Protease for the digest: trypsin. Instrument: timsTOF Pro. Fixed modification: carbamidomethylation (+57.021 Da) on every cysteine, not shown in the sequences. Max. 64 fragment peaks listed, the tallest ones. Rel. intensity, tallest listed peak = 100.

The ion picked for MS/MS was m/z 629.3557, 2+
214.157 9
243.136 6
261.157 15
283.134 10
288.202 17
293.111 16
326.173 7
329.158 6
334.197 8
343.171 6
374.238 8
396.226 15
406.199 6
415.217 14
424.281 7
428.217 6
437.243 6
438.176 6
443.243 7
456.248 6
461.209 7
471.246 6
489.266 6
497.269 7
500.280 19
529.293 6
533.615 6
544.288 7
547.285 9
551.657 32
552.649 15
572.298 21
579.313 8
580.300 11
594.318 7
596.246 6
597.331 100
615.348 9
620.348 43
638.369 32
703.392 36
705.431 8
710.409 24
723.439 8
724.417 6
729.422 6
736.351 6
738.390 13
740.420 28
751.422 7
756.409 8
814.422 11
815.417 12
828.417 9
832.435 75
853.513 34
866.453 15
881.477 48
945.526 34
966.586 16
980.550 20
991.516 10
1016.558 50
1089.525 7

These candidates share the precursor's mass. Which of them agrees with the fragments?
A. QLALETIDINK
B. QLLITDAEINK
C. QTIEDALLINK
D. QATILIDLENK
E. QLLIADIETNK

Option A, QLALETIDINK.

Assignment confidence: confident, 99%
Annotation: a_2 214.16 | y_2 261.16 | y_3 374.24 | internal-ALET 415.22 | y_4 489.27 | p-H2O++ 620.35 | y_6 703.39 | b_7-H2O 751.42 | y_7-H2O 814.42 | y_7-NH3 815.42 | y_7 832.44 | b_8-H2O 866.45 | y_8 945.53 | y_9 1016.56
Probably mixed in: IYVGNLPPDIR, 2+, precursor 628.85. Ions: y_2 288.20 | y_4 500.28 | b_5 547.29 | y_5 597.33 | y_8 881.48 | y_9 980.55